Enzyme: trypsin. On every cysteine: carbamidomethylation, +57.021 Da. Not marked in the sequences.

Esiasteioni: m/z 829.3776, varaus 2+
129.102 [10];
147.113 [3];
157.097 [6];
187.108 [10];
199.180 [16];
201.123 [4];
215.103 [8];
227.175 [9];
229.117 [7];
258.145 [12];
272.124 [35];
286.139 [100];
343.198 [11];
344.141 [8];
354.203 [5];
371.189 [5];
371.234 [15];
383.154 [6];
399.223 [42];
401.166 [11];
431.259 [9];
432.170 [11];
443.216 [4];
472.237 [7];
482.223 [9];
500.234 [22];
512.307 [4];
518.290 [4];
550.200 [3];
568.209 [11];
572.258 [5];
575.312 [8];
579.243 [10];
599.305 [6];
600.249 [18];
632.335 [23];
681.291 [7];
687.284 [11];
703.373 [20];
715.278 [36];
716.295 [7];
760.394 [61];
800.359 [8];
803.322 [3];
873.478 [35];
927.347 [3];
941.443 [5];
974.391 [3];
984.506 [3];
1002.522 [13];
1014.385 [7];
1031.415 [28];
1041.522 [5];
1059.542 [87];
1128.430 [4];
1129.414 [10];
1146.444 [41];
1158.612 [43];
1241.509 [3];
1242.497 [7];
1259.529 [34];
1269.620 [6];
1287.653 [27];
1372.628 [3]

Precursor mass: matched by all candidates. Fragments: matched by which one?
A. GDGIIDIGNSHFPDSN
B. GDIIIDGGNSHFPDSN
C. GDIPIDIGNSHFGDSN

Option B: GDIIIDGGNSHFPDSN.

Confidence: confident
Ions assigned: [(432.170, "y4"), (579.243, "y5"), (716.295, "y6"), (803.322, "y7"), (974.391, "y9"), (1031.415, "y10"), (1146.444, "y11"), (1259.529, "y12"), (1372.628, "y13"), (286.139, "b3"), (399.223, "b4"), (512.307, "b5"), (1014.385, "y10-NH3"), (1128.430, "y11-H2O"), (1129.414, "y11-NH3"), (1241.509, "y12-H2O"), (1242.497, "y12-NH3"), (258.145, "a3")]